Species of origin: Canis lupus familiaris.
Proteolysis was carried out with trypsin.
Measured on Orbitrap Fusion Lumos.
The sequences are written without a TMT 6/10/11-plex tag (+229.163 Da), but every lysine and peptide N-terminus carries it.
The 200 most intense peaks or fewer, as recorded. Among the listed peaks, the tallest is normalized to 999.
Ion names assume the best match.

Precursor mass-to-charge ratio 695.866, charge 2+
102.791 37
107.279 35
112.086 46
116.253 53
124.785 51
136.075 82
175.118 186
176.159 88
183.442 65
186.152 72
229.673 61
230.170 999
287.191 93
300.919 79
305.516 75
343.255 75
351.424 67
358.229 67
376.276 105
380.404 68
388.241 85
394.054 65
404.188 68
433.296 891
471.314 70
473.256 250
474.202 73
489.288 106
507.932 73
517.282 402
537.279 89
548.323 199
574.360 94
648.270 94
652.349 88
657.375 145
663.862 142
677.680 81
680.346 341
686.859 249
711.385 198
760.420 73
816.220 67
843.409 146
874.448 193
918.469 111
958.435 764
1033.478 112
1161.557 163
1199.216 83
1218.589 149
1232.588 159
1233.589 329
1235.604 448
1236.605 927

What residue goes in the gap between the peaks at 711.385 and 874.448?
The interval measures 163.063 and matches tyrosine (Y), residue mass 163.063.

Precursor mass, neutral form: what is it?
1389.717 Da, the result of (m/z minus 1.00728) times 2.

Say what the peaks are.
376.276 y_1, 433.296 y_2, 548.323 y_3, 711.385 y_4, 874.448 y_5, 287.191 b_1, 388.241 b_2, 517.282 b_3, 680.346 b_4, 843.409 b_5, 958.435 b_6, 489.288 a_3, 652.349 a_4, 686.859 precursor-H2O(2+), 136.075 immonium Y, 230.170 cleaved tag

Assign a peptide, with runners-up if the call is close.
1. GTEYYDGK	99%

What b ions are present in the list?
b1, b2, b3, b4, b5 and b6.

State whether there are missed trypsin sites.
No missed cleavages.

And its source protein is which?
Activating signal cointegrator 1 complex subunit 3 (ASCC3, A0A8I3MY89), residues 1664 to 1671 (not unique: other genes encoding it, 1).

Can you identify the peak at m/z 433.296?
m/z 433.296 is assigned as y_2, that is, the last 2 residues (GK), charge 1+.